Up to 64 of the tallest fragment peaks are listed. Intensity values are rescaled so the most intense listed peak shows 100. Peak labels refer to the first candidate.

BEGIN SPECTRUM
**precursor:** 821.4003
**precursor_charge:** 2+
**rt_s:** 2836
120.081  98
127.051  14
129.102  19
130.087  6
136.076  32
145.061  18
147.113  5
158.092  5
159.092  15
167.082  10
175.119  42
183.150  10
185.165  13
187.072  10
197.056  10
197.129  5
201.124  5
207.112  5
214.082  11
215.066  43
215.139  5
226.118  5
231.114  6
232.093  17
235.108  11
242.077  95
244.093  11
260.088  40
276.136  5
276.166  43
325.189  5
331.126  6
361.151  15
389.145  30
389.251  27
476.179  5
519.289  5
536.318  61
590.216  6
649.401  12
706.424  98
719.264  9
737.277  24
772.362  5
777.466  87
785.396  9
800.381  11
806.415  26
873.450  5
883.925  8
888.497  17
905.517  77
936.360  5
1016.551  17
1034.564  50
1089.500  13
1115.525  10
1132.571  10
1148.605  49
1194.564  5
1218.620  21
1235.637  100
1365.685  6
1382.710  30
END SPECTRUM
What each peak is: 175.119 is y1 | 276.166 is y2 | 389.251 is y3 | 536.318 is y4 | 649.401 is y5 | 706.424 is y6 | 777.466 is y7 | 905.517 is y8 | 1034.564 is y9 | 1148.605 is y10 | 1235.637 is y11 | 1382.710 is y12 | 260.088 is b2 | 737.277 is b6 | 936.360 is b8 | 158.092 is y1-NH3 | 519.289 is y4-NH3 | 888.497 is y8-NH3 | 1016.551 is y9-H2O | 1218.620 is y11-NH3 | 1365.685 is y12-NH3 | 242.077 is b2-H2O | 389.145 is b3-H2O | 476.179 is b4-H2O | 590.216 is b5-H2O | 719.264 is b6-H2O | 145.061 is a1 | 232.093 is a2 | 197.129 is IT-H2O internal | 207.112 is SF-CO internal | 215.139 is IT internal | 235.108 is SF internal | 244.093 is NE internal | 331.126 is SNE internal | 120.081 is imm(F)
Hits:
  [Carbamidomethyl]-DSFSNEQAGLFITR (moderate, 70%)
  something unlisted (very low, 30%)
Measured neutral mass: 1640.786 Da

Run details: The proteins had been digested by trypsin. Note that the data were acquired on Q Exactive HF with HCD fragmentation.